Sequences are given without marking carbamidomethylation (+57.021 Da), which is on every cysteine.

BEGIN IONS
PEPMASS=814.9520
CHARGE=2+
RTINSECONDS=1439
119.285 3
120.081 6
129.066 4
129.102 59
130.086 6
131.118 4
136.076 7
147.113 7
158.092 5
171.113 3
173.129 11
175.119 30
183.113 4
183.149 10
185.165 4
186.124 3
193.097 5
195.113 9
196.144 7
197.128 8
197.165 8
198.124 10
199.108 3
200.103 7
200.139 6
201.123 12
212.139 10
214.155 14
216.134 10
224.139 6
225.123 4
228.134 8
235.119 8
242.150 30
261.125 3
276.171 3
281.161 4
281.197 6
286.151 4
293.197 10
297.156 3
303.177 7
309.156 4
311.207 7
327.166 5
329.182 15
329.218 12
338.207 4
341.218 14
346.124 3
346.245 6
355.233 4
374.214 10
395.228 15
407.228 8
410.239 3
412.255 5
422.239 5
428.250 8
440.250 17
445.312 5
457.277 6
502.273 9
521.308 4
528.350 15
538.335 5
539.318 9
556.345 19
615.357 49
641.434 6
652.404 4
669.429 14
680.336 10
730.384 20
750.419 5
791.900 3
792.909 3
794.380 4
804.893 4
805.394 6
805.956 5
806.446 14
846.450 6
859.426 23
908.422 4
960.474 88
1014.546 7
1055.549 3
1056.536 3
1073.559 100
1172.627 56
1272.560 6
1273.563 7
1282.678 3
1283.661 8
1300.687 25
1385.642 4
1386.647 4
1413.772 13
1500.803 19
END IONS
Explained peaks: {"y1": 175.119, "y2": 303.177, "y3": 374.214, "y4": 502.273, "y5": 615.357, "y6": 730.384, "y7": 859.426, "y8": 960.474, "y9": 1073.559, "y10": 1172.627, "y11": 1300.687, "y12": 1413.772, "y13": 1500.803, "b2": 216.134, "b3": 329.218, "b4": 457.277, "b5": 556.345, "b6": 669.429, "b9": 1014.546, "y1-NH3": 158.092, "y2-NH3": 286.151, "y9-H2O": 1055.549, "y9-NH3": 1056.536, "y11-H2O": 1282.678, "y11-NH3": 1283.661, "b2-H2O": 198.124, "b2-NH3": 199.108, "b3-H2O": 311.207, "b4-NH3": 440.250, "b5-H2O": 538.335, "b5-NH3": 539.318, "b6-NH3": 652.404, "a5": 528.350, "a6": 641.434, "precursor-NH3^2": 806.446, "int(SL-CO)": 173.129, "int(SL-H2O)": 183.113, "int(QA)": 200.103, "int(QV-CO)": 200.139, "int(SL)": 201.123, "int(LQ-CO)": 214.155, "int(QV)": 228.134, "int(LQ)": 242.150, "int(SLQ)": 329.182, "int(LQV)": 341.218, "int(TED)": 346.124, "int(SLQV)": 428.250}
Call: KSLQVITEDLQAQR
ID confidence: 0.99
Could also be: none found
Modifications: none
Share of listed intensity explained: 69%
Backbone bonds with an ion: 13 of 13
From protein: Serine--tRNA ligase (serS, B6ENN5)
Position in protein: 38-51
Protein's organism: Aliivibrio salmonicida

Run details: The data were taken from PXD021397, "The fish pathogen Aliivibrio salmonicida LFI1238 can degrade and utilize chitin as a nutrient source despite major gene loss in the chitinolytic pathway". Sampled organism(s): Aliivibrio salmonicida LFI1238. The sample: strain: LFI1238; medium: minimal medium with 1% beta-chitin as sole carbon source; time: mid-exponential phase. The proteins had been digested by trypsin. Instrument used: Q Exactive. Fragmentation used: HCD.